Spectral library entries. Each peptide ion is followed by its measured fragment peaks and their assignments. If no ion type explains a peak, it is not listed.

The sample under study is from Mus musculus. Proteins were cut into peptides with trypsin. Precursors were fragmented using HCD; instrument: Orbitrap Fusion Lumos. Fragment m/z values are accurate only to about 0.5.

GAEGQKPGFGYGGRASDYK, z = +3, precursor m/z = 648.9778
129.07 14 b2
136.09 3 imm(Y)
147.04 9 y1
258.10 2 b3
297.15 2 b4-H2O
310.17 50 y2
315.10 3 b4
443.15 3 b5
563.53 5 y16^3
606.46 9 y17^3
643.26 15 parent-H2O^3
687.94 23 y13^2
752.02 9 y14^2 or b16-H2O^2
809.61 7 b17-H2O^2
818.49 100 b17^2
844.50 8 y16^2
900.12 9 b18^2 or y17-H2O^2
908.95 7 y17^2
1073.53 1 y10
Match confidence: confident, 99%